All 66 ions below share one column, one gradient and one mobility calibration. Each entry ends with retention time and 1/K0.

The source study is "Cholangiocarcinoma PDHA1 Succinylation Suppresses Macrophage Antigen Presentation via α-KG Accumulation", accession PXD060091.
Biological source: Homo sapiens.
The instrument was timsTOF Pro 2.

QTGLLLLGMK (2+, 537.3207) RT 44.2 min; 1/K0 = 0.872
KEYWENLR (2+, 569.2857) RT 19.0 min; 1/K0 = 0.900
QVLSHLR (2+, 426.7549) RT 8.4 min; 1/K0 = 0.784
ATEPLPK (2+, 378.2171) RT 8.4 min; 1/K0 = 0.725
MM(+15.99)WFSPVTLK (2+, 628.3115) RT 47.1 min; 1/K0 = 0.948
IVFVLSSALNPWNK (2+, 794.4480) RT 55.4 min; 1/K0 = 1.109
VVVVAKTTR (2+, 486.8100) RT 6.8 min; 1/K0 = 0.852
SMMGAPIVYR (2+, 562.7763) RT 29.8 min; 1/K0 = 0.861
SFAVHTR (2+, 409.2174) RT 6.9 min; 1/K0 = 0.786
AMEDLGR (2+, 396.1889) RT 10.0 min; 1/K0 = 0.743
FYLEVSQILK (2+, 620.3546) RT 50.2 min; 1/K0 = 0.946
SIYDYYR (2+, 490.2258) RT 23.0 min; 1/K0 = 0.843
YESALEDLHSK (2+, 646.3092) RT 15.9 min; 1/K0 = 0.974
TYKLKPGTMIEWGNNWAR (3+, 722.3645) RT 35.4 min; 1/K0 = 0.868
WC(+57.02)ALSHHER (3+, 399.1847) RT 6.5 min; 1/K0 = 0.725
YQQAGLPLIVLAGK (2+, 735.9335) RT 50.0 min; 1/K0 = 1.058
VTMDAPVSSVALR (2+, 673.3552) RT 31.7 min; 1/K0 = 0.962
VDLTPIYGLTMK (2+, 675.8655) RT 47.6 min; 1/K0 = 0.966
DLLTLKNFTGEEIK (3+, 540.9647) RT 42.6 min; 1/K0 = 0.817
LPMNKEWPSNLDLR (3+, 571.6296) RT 35.8 min; 1/K0 = 0.817
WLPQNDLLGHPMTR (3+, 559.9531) RT 35.4 min; 1/K0 = 0.875
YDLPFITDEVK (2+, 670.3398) RT 47.8 min; 1/K0 = 0.958
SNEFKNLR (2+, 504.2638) RT 8.6 min; 1/K0 = 0.838
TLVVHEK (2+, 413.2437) RT 6.0 min; 1/K0 = 0.792
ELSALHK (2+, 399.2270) RT 5.6 min; 1/K0 = 0.743
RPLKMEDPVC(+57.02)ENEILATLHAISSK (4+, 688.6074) RT 47.6 min; 1/K0 = 0.927
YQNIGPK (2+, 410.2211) RT 7.8 min; 1/K0 = 0.768
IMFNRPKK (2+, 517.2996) RT 6.8 min; 1/K0 = 0.856
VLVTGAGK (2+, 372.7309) RT 8.5 min; 1/K0 = 0.727
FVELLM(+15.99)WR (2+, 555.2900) RT 47.2 min; 1/K0 = 0.887
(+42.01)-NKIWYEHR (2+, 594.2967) RT 17.0 min; 1/K0 = 0.916
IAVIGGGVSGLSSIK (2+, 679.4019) RT 38.3 min; 1/K0 = 0.996
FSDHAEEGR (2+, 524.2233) RT 4.9 min; 1/K0 = 0.846
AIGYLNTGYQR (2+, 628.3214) RT 23.3 min; 1/K0 = 0.936
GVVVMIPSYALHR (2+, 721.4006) RT 38.6 min; 1/K0 = 1.051
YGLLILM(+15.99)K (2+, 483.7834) RT 39.6 min; 1/K0 = 0.840
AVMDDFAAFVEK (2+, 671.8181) RT 47.8 min; 1/K0 = 0.958
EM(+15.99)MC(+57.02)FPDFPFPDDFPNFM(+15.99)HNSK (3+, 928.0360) RT 56.1 min; 1/K0 = 0.966
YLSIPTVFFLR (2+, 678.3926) RT 59.1 min; 1/K0 = 0.967
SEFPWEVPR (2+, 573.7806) RT 39.2 min; 1/K0 = 0.869
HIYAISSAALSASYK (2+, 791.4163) RT 27.9 min; 1/K0 = 1.067
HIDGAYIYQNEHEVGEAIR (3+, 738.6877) RT 26.1 min; 1/K0 = 0.993
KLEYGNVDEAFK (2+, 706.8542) RT 23.4 min; 1/K0 = 1.027
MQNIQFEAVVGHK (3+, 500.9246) RT 27.9 min; 1/K0 = 0.788
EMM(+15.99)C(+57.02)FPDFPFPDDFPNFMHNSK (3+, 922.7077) RT 58.5 min; 1/K0 = 0.970
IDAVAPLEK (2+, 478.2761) RT 21.7 min; 1/K0 = 0.817
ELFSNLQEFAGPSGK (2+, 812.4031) RT 43.0 min; 1/K0 = 1.037
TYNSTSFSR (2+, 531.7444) RT 9.9 min; 1/K0 = 0.842
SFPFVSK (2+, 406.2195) RT 29.7 min; 1/K0 = 0.776
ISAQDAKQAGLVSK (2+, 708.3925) RT 12.0 min; 1/K0 = 1.043
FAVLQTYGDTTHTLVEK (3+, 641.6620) RT 33.7 min; 1/K0 = 0.904
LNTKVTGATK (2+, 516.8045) RT 5.8 min; 1/K0 = 0.857
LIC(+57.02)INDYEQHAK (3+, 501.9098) RT 21.5 min; 1/K0 = 0.808
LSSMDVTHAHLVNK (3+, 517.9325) RT 17.5 min; 1/K0 = 0.809
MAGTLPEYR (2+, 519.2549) RT 19.0 min; 1/K0 = 0.856
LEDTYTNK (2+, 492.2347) RT 7.3 min; 1/K0 = 0.831
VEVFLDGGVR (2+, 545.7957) RT 31.7 min; 1/K0 = 0.855
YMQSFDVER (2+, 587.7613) RT 22.2 min; 1/K0 = 0.898
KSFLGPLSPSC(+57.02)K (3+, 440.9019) RT 25.6 min; 1/K0 = 0.755
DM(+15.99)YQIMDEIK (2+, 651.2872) RT 34.2 min; 1/K0 = 0.945
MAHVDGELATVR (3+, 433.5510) RT 16.9 min; 1/K0 = 0.768
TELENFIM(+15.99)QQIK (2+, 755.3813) RT 43.0 min; 1/K0 = 1.017
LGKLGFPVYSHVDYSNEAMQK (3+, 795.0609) RT 32.3 min; 1/K0 = 0.937
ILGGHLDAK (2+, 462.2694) RT 10.8 min; 1/K0 = 0.854
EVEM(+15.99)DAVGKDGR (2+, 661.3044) RT 5.7 min; 1/K0 = 0.963
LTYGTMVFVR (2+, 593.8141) RT 38.3 min; 1/K0 = 0.917